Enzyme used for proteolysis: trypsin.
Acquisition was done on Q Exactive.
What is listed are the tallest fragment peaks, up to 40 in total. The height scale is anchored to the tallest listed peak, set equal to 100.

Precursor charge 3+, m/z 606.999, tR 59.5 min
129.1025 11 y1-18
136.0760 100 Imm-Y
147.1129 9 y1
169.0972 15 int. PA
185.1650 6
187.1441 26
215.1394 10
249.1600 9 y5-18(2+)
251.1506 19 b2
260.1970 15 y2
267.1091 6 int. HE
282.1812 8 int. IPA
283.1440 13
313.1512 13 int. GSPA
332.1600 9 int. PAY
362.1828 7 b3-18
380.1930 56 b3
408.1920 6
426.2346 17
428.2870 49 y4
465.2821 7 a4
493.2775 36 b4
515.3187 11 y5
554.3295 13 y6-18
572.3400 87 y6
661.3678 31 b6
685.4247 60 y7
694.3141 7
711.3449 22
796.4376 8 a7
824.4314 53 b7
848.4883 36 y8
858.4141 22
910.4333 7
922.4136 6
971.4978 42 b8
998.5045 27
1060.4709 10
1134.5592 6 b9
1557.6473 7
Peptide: IHEIPAYFYIGSPALK - very strong
Chemical formula: C89H131N19O22 | Calculated mass: 1817.9716 Da | Matched intensity: 80% | Bond coverage: 12 of 15 | Measured neutral mass: 1817.975 Da | Order not shown by the fragments: I1-H2, P5-A6, P13-A14